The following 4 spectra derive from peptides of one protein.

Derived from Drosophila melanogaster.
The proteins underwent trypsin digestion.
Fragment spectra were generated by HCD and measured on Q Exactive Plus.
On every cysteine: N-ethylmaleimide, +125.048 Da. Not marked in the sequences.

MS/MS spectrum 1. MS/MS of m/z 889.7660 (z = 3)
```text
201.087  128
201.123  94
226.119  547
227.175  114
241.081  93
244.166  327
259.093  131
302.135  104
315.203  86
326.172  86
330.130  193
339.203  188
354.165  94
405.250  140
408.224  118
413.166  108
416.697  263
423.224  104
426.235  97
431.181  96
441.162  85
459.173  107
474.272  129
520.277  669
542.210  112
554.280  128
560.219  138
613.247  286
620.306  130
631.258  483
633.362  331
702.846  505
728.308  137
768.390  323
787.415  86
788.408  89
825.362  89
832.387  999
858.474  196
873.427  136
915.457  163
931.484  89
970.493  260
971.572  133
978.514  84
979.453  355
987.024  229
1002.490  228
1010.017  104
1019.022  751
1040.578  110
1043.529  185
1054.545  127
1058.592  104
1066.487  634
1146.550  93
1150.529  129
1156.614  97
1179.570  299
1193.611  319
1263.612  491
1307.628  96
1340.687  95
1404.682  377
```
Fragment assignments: y2 at 244.166, y3 at 315.203, y6 at 620.306, y8 at 832.387, y8(2+) at 416.697, y9 at 979.453, y10 at 1066.487, y11 at 1179.570, y12 at 1307.628, y13 at 1404.682, y13(2+) at 702.846, y18(2+) at 970.493, y19(2+) at 1019.022, y20(2+) at 1054.545, b3 at 302.135, b4 at 431.181, b5 at 560.219, b6 at 631.258, b7 at 728.308, b8 at 825.362, b11 at 1150.529, b12 at 1263.612, y8-CH4SO at 768.390, y9-CH4SO at 915.457, y10-CH4SO at 1002.490, y13-CH4SO at 1340.687, y19-CH4SO(2+) at 987.024, y19-H2O(2+) at 1010.017, b4-H2O at 413.166, b5-H2O at 542.210, b6-H2O at 613.247, internal AE at 201.087, internal IS at 201.123, internal PQ at 226.119, internal EE-H2O at 241.081, internal EE at 259.093, internal PLD at 326.172, internal AEE at 330.130, internal LPQ at 339.203, internal PPPL at 405.250, internal PPLD at 423.224, internal PQIS at 426.235, internal AEEE at 459.173, internal PPPLD at 520.277, internal PPPLDL at 633.362
Likeliest peptide: TAEEEAPPPLDLPQISFPDM[Oxidation]ASAPK
ID confidence: very high, 99%

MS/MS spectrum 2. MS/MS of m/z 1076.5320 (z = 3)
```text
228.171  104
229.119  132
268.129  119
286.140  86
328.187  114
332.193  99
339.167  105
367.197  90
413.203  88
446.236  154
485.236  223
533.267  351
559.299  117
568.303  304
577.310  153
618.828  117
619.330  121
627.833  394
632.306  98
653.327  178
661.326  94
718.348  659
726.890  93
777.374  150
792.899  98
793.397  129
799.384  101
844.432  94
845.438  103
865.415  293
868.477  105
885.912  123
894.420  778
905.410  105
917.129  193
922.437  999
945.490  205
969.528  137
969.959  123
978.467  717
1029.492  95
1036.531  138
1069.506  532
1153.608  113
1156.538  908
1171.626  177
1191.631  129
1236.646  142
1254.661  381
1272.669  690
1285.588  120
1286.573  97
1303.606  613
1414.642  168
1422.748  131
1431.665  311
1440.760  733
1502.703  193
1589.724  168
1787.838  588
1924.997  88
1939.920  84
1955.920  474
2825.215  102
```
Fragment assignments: y3 at 332.193, y4 at 446.236, y5 at 533.267, y6 at 661.326, y7 at 718.348, y8 at 865.415, y9 at 922.437, y10 at 1069.506, y11 at 1156.538, y12 at 1303.606, y13 at 1431.665, y14 at 1502.703, y15 at 1589.724, y17 at 1787.838, y17(2+) at 894.420, y19 at 1955.920, y19(2+) at 978.467, b2 at 229.119, b3 at 328.187, b8 at 868.477, b9 at 969.528, b11 at 1171.626, b12 at 1272.669, b14 at 1440.760, b19 at 1924.997, b20(2+) at 1036.531, y9-NH3 at 905.410, y12-H2O at 1285.588, y12-NH3 at 1286.573, y13-NH3 at 1414.642, y17-NH3(2+) at 885.912, y19-NH3(2+) at 969.959, b11-H2O at 1153.608, b11-H2O(2+) at 577.310, b12-H2O at 1254.661, b12-H2O(2+) at 627.833, b14-H2O at 1422.748, internal VK at 228.171, internal PTS-H2O at 268.129, internal PTS at 286.140, internal TPAP at 367.197, internal PSVE at 413.203, internal PTSAQ at 485.236, internal PTSAQF at 632.306
Likeliest peptide: EVVKPSVETTTTPAPTSAQFSFGFGQSNQGK
ID confidence: very high, 99%

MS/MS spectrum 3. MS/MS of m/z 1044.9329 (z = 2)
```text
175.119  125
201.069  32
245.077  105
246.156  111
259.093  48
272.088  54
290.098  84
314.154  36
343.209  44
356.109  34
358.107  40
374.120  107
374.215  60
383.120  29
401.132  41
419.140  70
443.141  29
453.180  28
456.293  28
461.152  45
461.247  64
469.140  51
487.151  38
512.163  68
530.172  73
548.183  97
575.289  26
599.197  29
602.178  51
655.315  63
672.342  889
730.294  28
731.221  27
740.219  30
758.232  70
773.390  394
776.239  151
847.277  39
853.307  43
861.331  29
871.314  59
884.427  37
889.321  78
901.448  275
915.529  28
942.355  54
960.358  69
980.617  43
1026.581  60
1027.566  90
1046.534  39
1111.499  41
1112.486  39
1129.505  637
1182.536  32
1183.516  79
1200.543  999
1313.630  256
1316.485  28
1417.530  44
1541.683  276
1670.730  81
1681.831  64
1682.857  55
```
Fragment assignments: y1 at 175.119, y2 at 246.156, y3 at 374.215, y4 at 461.247, y5 at 575.289, y6 at 672.342, y7 at 773.390, y8 at 901.448, y9 at 1129.505, y10 at 1200.543, y11 at 1313.630, y12 at 1541.683, y13 at 1670.730, b3 at 290.098, b4 at 419.140, b5 at 548.183, b6 at 776.239, b7 at 889.321, b8 at 960.358, b10 at 1316.485, b11 at 1417.530, y6-NH3 at 655.315, y8-NH3 at 884.427, y9-H2O at 1111.499, y9-NH3 at 1112.486, y10-H2O at 1182.536, y10-NH3 at 1183.516, b3-H2O at 272.088, b4-H2O at 401.132, b5-H2O at 530.172, b6-H2O at 758.232, b7-H2O at 871.314, b8-H2O at 942.355, a7 at 861.331, internal DE at 245.077, internal EE at 259.093, internal DEE-H2O at 356.109, internal EC at 358.107, internal DEE at 374.120, internal SDEE at 461.152, internal EEC-H2O at 469.140, internal EEC at 487.151, internal DEEC at 602.178
Likeliest peptide: SSDEECIACQTPNSQAR
ID confidence: very high, 99%

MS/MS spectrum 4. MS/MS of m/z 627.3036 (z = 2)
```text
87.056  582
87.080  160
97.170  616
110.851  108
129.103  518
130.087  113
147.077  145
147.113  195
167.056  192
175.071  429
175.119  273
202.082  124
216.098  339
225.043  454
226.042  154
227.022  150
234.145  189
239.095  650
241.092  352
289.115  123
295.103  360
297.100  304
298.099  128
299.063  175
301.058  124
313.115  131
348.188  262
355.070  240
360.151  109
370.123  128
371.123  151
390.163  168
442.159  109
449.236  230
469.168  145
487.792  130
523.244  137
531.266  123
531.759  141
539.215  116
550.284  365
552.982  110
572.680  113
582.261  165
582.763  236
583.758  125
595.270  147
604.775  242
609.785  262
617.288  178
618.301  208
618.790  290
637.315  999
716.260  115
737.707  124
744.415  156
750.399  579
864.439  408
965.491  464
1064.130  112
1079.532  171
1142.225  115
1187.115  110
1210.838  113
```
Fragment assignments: y1 at 147.113, y2 at 234.145, y3 at 348.188, y4 at 449.236, y5 at 550.284, y6 at 637.315, y7 at 750.399, y8 at 864.439, y9 at 965.491, y10 at 1079.532, b2 at 175.071, b3 at 289.115, b4 at 390.163, b6 at 617.288, y1-H2O at 129.103, y1-NH3 at 130.087, y10-H2O(2+) at 531.266, y10-NH3(2+) at 531.759, a2 at 147.077, parent-H2O(2+) at 618.301, parent-NH3(2+) at 618.790, N immonium at 87.056
Likeliest peptide: SSNTNLSTTNSK
ID confidence: very high, 99%

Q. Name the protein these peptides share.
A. Nuclear pore complex protein Nup153 (Nup153, Q9VXE6).